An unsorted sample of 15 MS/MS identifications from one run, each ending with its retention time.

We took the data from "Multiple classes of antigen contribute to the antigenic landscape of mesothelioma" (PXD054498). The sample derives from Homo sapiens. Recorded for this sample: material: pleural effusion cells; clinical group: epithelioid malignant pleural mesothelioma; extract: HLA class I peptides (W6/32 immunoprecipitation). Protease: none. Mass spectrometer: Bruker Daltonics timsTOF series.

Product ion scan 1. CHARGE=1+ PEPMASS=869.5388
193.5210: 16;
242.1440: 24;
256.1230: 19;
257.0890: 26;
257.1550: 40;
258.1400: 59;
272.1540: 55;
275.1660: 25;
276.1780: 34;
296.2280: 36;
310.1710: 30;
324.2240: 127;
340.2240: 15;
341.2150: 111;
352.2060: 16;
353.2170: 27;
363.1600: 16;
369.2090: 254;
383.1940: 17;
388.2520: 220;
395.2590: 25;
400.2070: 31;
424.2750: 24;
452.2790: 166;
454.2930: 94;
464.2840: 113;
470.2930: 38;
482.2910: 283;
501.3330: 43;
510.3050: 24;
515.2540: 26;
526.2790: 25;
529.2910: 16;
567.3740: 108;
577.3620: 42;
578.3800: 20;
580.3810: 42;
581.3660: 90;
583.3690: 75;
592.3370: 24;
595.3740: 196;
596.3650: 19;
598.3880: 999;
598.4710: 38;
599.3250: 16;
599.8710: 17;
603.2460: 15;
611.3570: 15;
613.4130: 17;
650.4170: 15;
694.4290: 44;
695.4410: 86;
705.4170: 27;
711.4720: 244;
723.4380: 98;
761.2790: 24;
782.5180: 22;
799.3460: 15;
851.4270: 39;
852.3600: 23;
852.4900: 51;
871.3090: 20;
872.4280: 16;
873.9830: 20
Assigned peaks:
IQ internal 242.1440
y2-H2O 257.1550
b3 272.1540
y2 275.1660
LPI internal 324.2240
a4 341.2150
b4 369.2090
y3 388.2520
ALPI internal 395.2590
PIIQ internal 452.2790
a5 454.2930
b5-H2O 464.2840
b5 482.2910
y4 501.3330
a6 567.3740
b6-H2O 577.3620
y5-NH3 581.3660
b6 595.3740
y5 598.3880
y6-NH3 694.4290
a7 695.4410
b7-H2O 705.4170
y6 711.4720
b7 723.4380
y7 782.5180
precursor-NH3 852.4900
Assignment: SALPIIQK (confident)
Eluted at 28.9 min

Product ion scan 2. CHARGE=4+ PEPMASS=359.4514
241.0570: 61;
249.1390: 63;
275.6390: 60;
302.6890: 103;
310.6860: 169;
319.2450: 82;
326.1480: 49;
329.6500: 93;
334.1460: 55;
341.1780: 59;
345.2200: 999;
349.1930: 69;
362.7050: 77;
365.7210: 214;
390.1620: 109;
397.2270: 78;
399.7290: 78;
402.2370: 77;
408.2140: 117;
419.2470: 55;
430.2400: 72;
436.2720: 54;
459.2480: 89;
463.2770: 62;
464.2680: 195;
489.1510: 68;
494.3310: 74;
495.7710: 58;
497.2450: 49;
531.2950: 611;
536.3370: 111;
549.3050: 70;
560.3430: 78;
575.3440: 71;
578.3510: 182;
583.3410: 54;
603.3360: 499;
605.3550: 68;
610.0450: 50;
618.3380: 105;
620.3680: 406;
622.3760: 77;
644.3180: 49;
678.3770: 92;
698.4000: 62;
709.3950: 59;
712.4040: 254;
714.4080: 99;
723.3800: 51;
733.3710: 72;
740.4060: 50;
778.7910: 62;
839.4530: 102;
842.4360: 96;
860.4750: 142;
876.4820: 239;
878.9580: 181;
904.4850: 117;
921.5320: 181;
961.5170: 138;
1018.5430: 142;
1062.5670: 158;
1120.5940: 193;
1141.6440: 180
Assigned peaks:
b5²⁺ 310.6860
FW internal 334.1460
y3 345.2200
y6²⁺ 408.2140
a4 436.2720
b4 464.2680
y4 531.2950
b5-NH3 603.3360
b5 620.3680
y5 678.3770
b6-NH3 740.4060
b7 904.4850
y9 1141.6440
Assignment: HRGLRHFWGLR (confident)
Eluted at 32.5 min

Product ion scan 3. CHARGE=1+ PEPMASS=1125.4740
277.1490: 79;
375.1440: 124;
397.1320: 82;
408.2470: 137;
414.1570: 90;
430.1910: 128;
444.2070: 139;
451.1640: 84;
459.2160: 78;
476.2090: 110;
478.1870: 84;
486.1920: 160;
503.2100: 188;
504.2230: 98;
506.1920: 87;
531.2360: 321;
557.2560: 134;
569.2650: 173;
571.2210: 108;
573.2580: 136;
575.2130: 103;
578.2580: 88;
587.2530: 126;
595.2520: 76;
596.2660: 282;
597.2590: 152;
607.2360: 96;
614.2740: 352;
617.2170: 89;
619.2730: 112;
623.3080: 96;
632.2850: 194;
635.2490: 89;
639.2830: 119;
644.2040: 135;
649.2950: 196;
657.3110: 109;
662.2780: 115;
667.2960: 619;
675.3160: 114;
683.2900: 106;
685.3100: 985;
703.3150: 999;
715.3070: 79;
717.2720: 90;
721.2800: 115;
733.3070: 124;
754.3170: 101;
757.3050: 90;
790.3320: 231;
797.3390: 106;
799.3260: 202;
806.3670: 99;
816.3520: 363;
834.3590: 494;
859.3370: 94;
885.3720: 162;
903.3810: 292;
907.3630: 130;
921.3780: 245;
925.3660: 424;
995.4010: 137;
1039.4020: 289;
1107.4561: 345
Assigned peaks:
DSTA internal 375.1440
VQDS internal 430.1910
b4 444.2070
b5 531.2360
y5 595.2520
b6-H2O 614.2740
b6 632.2850
b7-H2O 685.3100
b7 703.3150
a8 806.3670
b8-H2O 816.3520
b8 834.3590
b9-H2O 903.3810
y8-H2O 907.3630
b9 921.3780
y8 925.3660
precursor-H2O 1107.4561
Assignment: TVQDSTAMSW (confident)
Eluted at 28.1 min

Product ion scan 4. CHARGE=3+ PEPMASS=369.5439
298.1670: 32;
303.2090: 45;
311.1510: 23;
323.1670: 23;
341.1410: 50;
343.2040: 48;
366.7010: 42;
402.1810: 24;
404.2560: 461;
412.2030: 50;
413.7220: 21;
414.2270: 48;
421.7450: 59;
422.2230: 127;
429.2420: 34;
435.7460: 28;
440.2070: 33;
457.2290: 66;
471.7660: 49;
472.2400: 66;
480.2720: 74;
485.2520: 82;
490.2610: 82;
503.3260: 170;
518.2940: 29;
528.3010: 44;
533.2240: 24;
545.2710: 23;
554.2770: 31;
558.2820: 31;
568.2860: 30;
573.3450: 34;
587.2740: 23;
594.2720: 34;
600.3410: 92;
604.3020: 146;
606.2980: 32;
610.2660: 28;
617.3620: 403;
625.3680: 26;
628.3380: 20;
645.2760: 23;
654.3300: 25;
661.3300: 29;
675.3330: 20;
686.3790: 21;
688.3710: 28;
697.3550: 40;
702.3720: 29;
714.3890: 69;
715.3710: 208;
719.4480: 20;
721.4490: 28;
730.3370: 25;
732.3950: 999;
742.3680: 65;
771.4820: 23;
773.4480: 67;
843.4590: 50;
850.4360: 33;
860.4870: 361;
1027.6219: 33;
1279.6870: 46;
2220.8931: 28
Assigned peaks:
y2 303.2090
y6²⁺ 366.7010
y3 404.2560
y7-H2O²⁺ 421.7450
VKDN internal 457.2290
y8-NH3²⁺ 471.7660
b4-H2O 472.2400
y8²⁺ 480.2720
b4 490.2610
y4 503.3260
b5-NH3 587.2740
y5-NH3 600.3410
b5 604.3020
y5 617.3620
y6-H2O 714.3890
y6-NH3 715.3710
y6 732.3950
y7-NH3 843.4590
y7 860.4870
Assignment: FVKDNVTKR (confident)
Eluted at 5.6 min

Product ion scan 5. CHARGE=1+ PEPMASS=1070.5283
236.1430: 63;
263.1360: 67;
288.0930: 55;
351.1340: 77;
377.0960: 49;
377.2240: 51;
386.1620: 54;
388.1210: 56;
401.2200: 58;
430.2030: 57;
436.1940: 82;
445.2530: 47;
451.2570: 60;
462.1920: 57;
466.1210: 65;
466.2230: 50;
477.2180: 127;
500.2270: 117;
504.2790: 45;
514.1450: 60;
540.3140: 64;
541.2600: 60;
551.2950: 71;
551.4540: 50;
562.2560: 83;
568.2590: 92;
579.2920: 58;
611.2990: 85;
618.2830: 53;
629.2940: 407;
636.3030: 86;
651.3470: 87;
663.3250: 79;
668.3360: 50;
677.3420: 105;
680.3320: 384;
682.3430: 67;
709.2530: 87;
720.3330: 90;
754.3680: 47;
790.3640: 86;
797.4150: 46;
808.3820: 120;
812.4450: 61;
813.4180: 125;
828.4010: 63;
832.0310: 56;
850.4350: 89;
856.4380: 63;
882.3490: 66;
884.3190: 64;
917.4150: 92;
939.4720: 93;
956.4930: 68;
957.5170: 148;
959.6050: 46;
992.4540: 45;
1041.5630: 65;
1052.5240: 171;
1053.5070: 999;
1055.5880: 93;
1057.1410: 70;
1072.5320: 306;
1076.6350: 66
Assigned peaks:
y2 263.1360
b5-NH3 562.2560
b5 579.2920
y5-H2O 611.2990
y5 629.2940
b6-NH3 663.3250
b6 680.3320
b7-H2O 790.3640
b7 808.3820
y7 813.4180
precursor-H2O 1052.5240
precursor-NH3 1053.5070
Assignment: QEALHTQML (confident)
Eluted at 21.2 min

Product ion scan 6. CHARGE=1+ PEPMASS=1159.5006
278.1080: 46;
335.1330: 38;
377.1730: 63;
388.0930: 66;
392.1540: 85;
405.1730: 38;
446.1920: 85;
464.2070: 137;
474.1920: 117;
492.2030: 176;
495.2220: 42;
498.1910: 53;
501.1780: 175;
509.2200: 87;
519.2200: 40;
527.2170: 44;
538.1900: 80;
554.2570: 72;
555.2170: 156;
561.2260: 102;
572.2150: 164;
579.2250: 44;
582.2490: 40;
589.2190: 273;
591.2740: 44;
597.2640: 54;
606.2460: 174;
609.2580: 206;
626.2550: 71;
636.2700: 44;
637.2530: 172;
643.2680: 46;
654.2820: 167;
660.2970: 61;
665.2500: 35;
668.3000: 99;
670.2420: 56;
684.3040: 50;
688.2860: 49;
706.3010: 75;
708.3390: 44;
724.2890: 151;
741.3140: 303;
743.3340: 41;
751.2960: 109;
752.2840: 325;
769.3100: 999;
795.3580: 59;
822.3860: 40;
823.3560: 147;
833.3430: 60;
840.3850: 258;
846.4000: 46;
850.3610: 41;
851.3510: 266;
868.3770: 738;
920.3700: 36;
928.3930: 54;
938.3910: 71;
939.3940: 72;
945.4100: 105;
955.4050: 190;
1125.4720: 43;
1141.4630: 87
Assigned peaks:
YN internal 278.1080
GYN internal 335.1330
NYV internal 377.1730
GGYN internal 392.1540
a5 464.2070
b5-H2O 474.1920
b5 492.2030
GYNY internal 498.1910
y4 554.2570
b6-NH3 589.2190
b6 606.2460
y5 668.3000
a7 741.3140
b7-H2O 751.2960
b7-NH3 752.2840
b7 769.3100
a8 840.3850
b8-H2O 850.3610
b8-NH3 851.3510
b8 868.3770
b9-NH3 938.3910
b9-NH3 iso1 939.3940
y8 945.4100
b9 955.4050
Assignment: DVGGYNYVSW (confident)
Eluted at 41.5 min

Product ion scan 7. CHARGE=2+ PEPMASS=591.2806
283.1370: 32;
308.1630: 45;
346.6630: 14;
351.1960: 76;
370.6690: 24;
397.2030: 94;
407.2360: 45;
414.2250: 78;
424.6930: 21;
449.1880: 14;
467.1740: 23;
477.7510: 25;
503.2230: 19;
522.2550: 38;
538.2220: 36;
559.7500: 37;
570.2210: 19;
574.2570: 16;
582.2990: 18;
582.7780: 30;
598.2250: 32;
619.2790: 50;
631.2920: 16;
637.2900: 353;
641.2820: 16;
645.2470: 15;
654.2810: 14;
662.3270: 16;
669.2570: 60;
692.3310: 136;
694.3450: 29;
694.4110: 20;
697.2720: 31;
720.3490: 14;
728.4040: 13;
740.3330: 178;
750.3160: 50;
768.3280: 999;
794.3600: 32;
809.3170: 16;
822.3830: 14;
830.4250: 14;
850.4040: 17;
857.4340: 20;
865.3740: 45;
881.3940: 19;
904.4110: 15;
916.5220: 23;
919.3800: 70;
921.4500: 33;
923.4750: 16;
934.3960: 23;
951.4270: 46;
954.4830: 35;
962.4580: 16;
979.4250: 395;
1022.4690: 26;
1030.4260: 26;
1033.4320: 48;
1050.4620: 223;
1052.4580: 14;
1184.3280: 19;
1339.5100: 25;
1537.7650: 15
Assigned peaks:
PNA internal 283.1370
b3 308.1630
y4-NH3 397.2030
b4 407.2360
y4 414.2250
b5 522.2550
precursor-NH3²⁺ 582.7780
b6-H2O 619.2790
b6 637.2900
a7 740.3330
b7-H2O 750.3160
b7 768.3280
b8 865.3740
a9 951.4270
b9 979.4250
a10 1022.4690
b10-NH3 1033.4320
b10 1050.4620
Assignment: VAHVDDMPNAL (confident)
Eluted at 24.2 min

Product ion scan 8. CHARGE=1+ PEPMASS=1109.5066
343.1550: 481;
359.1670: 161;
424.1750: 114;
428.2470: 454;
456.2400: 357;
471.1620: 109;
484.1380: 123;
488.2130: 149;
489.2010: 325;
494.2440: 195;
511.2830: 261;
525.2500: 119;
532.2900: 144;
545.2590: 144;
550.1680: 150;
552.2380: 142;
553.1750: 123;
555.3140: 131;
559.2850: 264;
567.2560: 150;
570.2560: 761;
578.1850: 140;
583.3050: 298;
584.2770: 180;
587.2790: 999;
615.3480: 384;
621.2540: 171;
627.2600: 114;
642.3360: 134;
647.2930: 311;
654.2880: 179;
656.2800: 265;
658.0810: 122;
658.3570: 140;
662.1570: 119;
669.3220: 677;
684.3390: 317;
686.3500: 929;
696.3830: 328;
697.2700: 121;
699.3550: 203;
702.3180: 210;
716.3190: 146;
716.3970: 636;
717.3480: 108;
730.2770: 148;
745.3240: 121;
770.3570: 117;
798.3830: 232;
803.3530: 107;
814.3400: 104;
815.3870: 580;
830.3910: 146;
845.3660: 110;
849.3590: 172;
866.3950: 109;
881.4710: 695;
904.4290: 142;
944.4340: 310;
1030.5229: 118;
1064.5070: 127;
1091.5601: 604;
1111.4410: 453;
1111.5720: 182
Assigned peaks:
b3 343.1550
NIM internal 359.1670
y3 424.1750
a4 428.2470
b4 456.2400
ENIM internal 488.2130
MVEE internal 489.2010
a5 559.2850
b5-NH3 570.2560
b5 587.2790
y5 654.2880
a6 658.3570
b6-NH3 669.3220
b6 686.3500
b7 815.3870
b8 944.4340
Assignment: VENIMVEEF (confident)
Eluted at 43.8 min

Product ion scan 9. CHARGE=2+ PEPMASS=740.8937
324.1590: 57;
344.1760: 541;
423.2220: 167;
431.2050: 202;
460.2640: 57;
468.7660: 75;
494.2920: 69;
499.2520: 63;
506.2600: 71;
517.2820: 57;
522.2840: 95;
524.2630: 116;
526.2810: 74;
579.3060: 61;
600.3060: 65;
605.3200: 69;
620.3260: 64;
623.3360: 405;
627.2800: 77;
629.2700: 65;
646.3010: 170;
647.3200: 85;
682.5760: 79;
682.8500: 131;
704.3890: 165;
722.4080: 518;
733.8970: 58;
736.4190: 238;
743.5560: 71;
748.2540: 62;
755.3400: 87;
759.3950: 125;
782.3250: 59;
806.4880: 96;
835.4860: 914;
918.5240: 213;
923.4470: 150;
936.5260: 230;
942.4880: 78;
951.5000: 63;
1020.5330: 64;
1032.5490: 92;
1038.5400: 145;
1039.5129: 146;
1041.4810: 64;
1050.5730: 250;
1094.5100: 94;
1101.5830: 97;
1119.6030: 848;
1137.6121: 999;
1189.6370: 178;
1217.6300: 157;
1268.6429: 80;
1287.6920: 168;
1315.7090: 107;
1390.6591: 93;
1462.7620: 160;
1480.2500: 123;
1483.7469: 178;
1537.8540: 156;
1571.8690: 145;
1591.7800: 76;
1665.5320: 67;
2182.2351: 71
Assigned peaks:
PPE internal 324.1590
y3 344.1760
b4 423.2220
y4 431.2050
a5 494.2920
b5 522.2840
PPEVT internal 524.2630
PEVTV internal 526.2810
b6-H2O 605.3200
b6 623.3360
y6-NH3 629.2700
y6 646.3010
b7-H2O 704.3890
b7 722.4080
y7 759.3950
b8 835.4860
b9-H2O 918.5240
b9 936.5260
y9-NH3 942.4880
b10-H2O 1032.5490
b10 1050.5730
b11-H2O 1119.6030
b11 1137.6121
b12-NH3 1217.6300
b13-H2O 1315.7090
Assignment: VPPEVTVLTNSPVE (confident)
Eluted at 40.5 min

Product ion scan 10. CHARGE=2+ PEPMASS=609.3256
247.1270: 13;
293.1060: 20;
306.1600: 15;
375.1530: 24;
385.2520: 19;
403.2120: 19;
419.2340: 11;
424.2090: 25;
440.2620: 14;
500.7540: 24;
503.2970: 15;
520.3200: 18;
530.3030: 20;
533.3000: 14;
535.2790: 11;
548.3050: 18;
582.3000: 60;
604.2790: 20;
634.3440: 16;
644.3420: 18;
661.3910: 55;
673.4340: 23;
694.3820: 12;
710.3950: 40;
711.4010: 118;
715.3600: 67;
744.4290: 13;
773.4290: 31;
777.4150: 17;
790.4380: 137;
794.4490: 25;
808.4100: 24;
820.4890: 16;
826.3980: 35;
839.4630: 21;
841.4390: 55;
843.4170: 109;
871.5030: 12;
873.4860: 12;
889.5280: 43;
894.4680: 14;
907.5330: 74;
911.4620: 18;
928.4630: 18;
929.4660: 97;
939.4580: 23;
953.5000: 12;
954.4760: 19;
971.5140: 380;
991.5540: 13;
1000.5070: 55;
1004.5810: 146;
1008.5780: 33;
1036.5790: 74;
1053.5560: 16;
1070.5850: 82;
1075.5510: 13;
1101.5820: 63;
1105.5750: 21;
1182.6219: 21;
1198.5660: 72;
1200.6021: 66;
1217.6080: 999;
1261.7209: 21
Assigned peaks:
y2-H2O 293.1060
KQK internal 385.2520
y3 424.2090
b4 503.2970
QKYL internal 533.3000
y5 715.3600
b6-NH3 777.4150
b6 794.4490
y6-NH3 826.3980
y6 843.4170
b7-H2O 889.5280
b7 907.5330
y7-H2O 953.5000
y7-NH3 954.4760
y7 971.5140
a8 1008.5780
b8 1036.5790
y8-NH3 1053.5560
y8 1070.5850
Assignment: FVKQKYLEY (confident)
Likely interfering peptide: DTASMKYIMR, charge 2, m/z 608.29; its peaks: y2 306.1600, b4 375.1530, y4 582.3000, y5 710.3950, y6 841.4390, y7 928.4630
Eluted at 19.0 min

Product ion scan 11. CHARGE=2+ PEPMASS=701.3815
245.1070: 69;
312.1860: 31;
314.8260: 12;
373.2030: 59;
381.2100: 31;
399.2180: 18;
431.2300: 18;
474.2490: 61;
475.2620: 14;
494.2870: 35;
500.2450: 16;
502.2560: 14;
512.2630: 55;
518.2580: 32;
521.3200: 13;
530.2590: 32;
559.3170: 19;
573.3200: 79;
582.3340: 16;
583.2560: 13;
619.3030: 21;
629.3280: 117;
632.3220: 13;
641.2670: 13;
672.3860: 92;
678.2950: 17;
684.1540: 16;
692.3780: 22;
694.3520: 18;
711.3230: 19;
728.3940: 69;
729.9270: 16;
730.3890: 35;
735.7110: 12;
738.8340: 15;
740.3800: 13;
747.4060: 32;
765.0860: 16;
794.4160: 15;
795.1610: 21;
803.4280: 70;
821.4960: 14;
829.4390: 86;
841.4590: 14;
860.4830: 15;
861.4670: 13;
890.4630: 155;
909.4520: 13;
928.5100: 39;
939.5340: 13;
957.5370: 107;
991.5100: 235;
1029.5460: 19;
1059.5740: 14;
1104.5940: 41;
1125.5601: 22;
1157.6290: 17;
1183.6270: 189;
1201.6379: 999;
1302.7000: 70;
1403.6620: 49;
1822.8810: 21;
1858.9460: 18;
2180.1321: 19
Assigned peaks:
y2 245.1070
TPL internal 312.1860
y3 373.2030
PLTS internal 399.2180
MVVT internal 431.2300
y4 474.2490
b5-H2O 494.2870
PLTSM internal 530.2590
y5 573.3200
PLTSMV internal 629.3280
y6 672.3860
precursor-H2O²⁺ 692.3780
b7 730.3890
y7 803.4280
b8 829.4390
y8 890.4630
b9 928.5100
y9 991.5100
b10 1029.5460
y10 1104.5940
b11 1157.6290
y11-H2O 1183.6270
y11 1201.6379
y12 1302.7000
Assignment: VTPLTSMVVTKPE (confident)
Eluted at 32.1 min

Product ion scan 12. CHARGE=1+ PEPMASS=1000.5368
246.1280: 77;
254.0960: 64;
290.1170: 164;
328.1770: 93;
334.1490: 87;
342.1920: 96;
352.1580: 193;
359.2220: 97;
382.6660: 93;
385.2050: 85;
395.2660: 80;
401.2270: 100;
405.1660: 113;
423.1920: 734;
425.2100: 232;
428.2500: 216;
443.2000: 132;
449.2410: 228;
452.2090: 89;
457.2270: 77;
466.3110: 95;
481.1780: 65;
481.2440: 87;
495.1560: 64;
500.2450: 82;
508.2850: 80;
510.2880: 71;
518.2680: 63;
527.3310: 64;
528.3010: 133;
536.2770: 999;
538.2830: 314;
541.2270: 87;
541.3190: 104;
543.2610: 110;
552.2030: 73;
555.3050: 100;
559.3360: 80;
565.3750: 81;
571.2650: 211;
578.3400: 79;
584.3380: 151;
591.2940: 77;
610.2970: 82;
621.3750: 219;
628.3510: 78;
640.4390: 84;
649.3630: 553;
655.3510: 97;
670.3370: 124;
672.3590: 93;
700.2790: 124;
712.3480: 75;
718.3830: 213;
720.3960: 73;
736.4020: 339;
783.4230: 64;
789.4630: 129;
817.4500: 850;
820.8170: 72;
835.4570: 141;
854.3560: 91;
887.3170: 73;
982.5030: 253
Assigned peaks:
b3 352.1580
b4 423.1920
a5 508.2850
b5-H2O 518.2680
b5 536.2770
y5 578.3400
b6 649.3630
b7-H2O 718.3830
b7 736.4020
b8-H2O 817.4500
b8 835.4570
precursor-H2O 982.5030
Assignment: DHVALLSVF (confident)
Eluted at 53.0 min

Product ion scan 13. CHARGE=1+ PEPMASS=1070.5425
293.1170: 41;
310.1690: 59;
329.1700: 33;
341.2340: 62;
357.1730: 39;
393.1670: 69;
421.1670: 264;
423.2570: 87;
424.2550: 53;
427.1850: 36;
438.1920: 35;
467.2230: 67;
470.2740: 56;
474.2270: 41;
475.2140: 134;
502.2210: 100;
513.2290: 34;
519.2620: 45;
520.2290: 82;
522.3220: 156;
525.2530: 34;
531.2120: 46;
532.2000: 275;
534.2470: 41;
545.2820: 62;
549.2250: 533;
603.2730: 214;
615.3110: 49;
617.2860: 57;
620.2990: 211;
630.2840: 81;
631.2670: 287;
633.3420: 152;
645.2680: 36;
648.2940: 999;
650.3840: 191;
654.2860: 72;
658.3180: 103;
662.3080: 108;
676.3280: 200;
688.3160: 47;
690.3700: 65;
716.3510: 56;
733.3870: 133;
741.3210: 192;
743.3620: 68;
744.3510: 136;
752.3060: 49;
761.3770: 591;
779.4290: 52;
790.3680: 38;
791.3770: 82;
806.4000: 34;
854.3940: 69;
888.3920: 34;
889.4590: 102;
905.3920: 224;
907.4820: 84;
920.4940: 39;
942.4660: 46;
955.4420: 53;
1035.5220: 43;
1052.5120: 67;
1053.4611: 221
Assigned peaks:
y2 310.1690
EQV internal 357.1730
a4 393.1670
b4 421.1670
y3 423.2570
y3 iso1 424.2550
YEQV internal 520.2290
y4 522.3220
b5-H2O 531.2120
b5-NH3 532.2000
b5 549.2250
a6 620.2990
b6-H2O 630.2840
b6-NH3 631.2670
b6 648.2940
y5 650.3840
a7 733.3870
b7-H2O 743.3620
b7-NH3 744.3510
b7 761.3770
y6 779.4290
b8 889.4590
precursor-H2O 1052.5120
Assignment: GAYEQVIKY (confident)
Likely interfering peptide: DTISKMNDF, charge 1, m/z 1070.47; its peaks: b5 545.2820, y5 654.2860, b6 676.3280, y6 741.3210, b7 790.3680, y7 854.3940, b8 905.3920, y8 955.4420
Eluted at 21.9 min

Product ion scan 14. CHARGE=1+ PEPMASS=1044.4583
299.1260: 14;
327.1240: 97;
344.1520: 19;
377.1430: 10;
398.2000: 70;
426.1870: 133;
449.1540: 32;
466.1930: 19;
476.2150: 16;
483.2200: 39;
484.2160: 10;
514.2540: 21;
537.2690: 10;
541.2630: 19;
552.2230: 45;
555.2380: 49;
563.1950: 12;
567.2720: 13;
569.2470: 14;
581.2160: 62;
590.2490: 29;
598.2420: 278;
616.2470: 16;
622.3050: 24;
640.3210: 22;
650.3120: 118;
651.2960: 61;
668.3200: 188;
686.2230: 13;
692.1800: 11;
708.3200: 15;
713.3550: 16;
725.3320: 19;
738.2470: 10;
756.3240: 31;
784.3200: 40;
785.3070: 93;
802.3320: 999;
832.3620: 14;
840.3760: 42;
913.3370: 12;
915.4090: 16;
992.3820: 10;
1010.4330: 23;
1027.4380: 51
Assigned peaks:
PDN internal 327.1240
y3 377.1430
y4 476.2150
PDNVG internal 483.2200
PDNVG internal iso1 484.2160
a5 541.2630
b5-NH3 552.2230
b5 569.2470
y5 590.2490
PDNVGD internal 598.2420
a6 640.3210
b6-H2O 650.3120
b6-NH3 651.2960
b6 668.3200
b7-NH3 708.3200
b7 725.3320
y7-H2O 784.3200
y7-NH3 785.3070
y7 802.3320
b8 840.3760
y8 915.4090
precursor-NH3 1027.4380
Assignment: EIPDNVGDW (confident)
Eluted at 35.7 min

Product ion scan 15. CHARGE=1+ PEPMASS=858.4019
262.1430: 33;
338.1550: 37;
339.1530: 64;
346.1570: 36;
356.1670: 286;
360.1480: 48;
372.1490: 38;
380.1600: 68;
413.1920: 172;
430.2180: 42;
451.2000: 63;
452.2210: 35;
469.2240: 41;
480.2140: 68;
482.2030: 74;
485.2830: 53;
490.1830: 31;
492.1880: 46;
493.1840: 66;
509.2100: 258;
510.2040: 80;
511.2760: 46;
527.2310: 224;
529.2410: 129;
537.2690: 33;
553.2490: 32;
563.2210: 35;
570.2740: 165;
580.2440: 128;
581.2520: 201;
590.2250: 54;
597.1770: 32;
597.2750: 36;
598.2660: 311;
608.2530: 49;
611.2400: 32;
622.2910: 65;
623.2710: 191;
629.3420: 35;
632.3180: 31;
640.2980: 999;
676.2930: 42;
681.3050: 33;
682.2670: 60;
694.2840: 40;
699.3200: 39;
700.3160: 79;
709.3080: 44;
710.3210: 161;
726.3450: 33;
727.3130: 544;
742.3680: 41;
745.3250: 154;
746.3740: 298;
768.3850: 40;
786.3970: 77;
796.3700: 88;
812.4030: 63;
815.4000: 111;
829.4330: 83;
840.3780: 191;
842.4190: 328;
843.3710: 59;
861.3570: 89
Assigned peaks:
b3 356.1670
GNAE internal 372.1490
AHGN internal 380.1600
b4 413.1920
b5-NH3 510.2040
b5 527.2310
a6 570.2740
b6 598.2660
y6-H2O 622.2910
y6-NH3 623.2710
y6 640.2980
a7 699.3200
b7-H2O 709.3080
b7 727.3130
precursor-H2O 840.3780
Assignment: FAHGNAEL (confident)
Eluted at 13.3 min